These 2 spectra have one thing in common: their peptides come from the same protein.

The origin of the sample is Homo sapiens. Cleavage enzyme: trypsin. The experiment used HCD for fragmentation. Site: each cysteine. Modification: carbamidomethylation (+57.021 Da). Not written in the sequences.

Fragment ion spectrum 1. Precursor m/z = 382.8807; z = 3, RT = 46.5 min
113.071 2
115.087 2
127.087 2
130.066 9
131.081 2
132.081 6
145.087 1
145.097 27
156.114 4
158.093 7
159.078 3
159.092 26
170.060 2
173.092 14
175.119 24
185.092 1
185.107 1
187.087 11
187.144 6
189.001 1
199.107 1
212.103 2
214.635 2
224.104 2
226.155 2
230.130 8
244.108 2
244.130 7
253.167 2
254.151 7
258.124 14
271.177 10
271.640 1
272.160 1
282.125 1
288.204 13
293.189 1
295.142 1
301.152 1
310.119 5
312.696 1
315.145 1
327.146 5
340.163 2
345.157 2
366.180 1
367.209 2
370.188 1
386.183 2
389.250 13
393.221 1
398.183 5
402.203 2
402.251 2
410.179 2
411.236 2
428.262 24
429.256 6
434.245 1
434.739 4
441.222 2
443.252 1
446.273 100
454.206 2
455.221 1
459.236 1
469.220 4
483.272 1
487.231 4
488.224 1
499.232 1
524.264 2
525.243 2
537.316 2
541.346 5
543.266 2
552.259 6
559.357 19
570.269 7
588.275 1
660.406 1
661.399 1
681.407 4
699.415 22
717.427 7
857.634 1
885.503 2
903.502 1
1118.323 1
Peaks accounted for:
y1: 175.119
y2: 288.204
y3: 389.250
y4: 446.273
y5: 559.357
y6: 660.406
y7: 717.427
y8: 903.502
b2: 173.092
b3: 244.130
b5: 487.231
b6: 588.275
y1-NH3: 158.093
y2-NH3: 271.177
y4-H2O: 428.262
y4-H2O 2+: 214.635
y5-H2O: 541.346
y7-H2O: 699.415
y8-H2O: 885.503
y8-H2O 2+: 443.252
b5-H2O: 469.220
b6-H2O: 570.269
a2: 145.097
a5: 459.236
GT-CO internal: 131.081
GT internal: 159.078
AW-CO internal: 230.130
WG internal: 244.108
GTL-H2O internal: 254.151
AW internal: 258.124
GTL internal: 272.160
AWG internal: 315.145
WGT-H2O internal: 327.146
WGT internal: 345.157
AAWG internal: 386.183
imm W: 159.092
Shortlist:
1. TAAWGTLGTLR - 99%

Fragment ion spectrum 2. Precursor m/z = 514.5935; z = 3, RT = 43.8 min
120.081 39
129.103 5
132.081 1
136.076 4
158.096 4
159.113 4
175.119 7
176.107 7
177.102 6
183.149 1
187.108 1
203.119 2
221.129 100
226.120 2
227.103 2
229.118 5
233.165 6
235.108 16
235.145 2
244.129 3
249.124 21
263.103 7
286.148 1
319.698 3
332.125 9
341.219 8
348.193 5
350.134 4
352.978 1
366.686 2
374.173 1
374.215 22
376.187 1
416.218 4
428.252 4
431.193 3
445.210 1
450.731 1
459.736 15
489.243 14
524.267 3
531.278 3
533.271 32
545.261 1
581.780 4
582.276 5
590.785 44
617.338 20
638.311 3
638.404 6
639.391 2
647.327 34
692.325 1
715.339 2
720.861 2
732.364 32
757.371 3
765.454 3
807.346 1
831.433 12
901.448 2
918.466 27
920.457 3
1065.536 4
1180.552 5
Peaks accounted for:
y1: 175.119
y3: 374.215
y4: 489.243
y5: 617.338
y6: 732.364
y6 2+: 366.686
y7: 831.433
y7 2+: 416.218
y8: 918.466
y8 2+: 459.736
y9: 1065.536
y9 2+: 533.271
y10: 1180.552
y10 2+: 590.785
y11 2+: 647.327
y12 2+: 720.861
b2: 249.124
y2-NH3: 286.148
y6-NH3: 715.339
y8-H2O 2+: 450.731
y9-H2O 2+: 524.267
y10-H2O 2+: 581.780
y10-NH3 2+: 582.276
a2: 221.129
SV-CO internal: 159.113
SV internal: 187.108
LN[+0.9840] internal: 229.118
FS internal: 235.108
DK internal: 244.129
N[+0.9840]F internal: 263.103
N[+0.9840]FS-H2O internal: 332.125
N[+0.9840]FS internal: 350.134
FLN[+0.9840] internal: 376.187
imm F: 120.081
Shortlist:
1. TFLN[+0.9840]FSVDKDAQR - 99%

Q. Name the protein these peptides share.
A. Annexin A9 (ANXA9, O76027).

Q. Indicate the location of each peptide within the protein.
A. TAAWGTLGTLR (26-36), TFLNFSVDKDAQR (37-49).

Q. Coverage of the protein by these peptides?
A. In residues: 24 of 345, or 7%.